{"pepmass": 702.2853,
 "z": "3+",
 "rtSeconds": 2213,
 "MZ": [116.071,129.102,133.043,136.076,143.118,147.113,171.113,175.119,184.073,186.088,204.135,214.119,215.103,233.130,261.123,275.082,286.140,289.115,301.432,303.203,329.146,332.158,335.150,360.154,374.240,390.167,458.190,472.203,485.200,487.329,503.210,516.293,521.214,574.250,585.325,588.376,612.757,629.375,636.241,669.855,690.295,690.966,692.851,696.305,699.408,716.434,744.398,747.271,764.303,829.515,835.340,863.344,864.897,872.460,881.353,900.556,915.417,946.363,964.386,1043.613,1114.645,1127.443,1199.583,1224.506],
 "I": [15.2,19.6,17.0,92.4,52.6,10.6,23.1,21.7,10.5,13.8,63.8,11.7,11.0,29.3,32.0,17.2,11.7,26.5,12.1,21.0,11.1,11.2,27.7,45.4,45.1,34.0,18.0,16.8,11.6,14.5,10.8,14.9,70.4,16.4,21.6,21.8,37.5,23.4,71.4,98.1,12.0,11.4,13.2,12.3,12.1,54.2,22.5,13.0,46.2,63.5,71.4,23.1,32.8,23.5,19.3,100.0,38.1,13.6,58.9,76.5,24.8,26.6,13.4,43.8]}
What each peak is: y1 +R 175.119 | y2 +C[Carbamidomethyl] 335.150 | y4 +GE 521.214 | y5 +D 636.241 | y6 +Q 764.303 | y7 +A 835.340 | y8 +E 964.386 | y9 +Y 1127.443 | y10 +P 1224.506 | y10²⁺ 612.757 | b2 +GL 171.113 | b3 +D 286.140 | b8 881.353 | y4-H2O 503.210 | y6-NH3 747.271 | y8-H2O 946.363 | b8-H2O 863.344 | a2 143.118 | internal-EAQ 329.146 | internal-PYE 390.167 | imm. C(cam) 133.043 | imm. Y 136.076
Candidate: GLDTEDSYPYEAQDGEC[Carbamidomethyl]R
Confidence in the match: near certain
Alternative assignments: nothing close
Modifications: carbamidomethylation on C17
Molecular formula: C86H125N23O37S
Mass error: +0.6 ppm
Explained intensity: 41%
Cleavages seen: 11 of 17
Protein match: Cathepsin L.1 isoform X1 (ctsl.1, A0A8M2B577)
Precursor neutral mass: 2103.834 Da
Order not shown by the fragments: G1-L2, T4-Y8, G15-E16

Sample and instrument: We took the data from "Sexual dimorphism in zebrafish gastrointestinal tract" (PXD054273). Derived from Danio rerio. Sample details: material: gastrointestinal tract. The digesting enzyme was trypsin. Peptides were fragmented with HCD and the spectra were recorded on Q Exactive HF.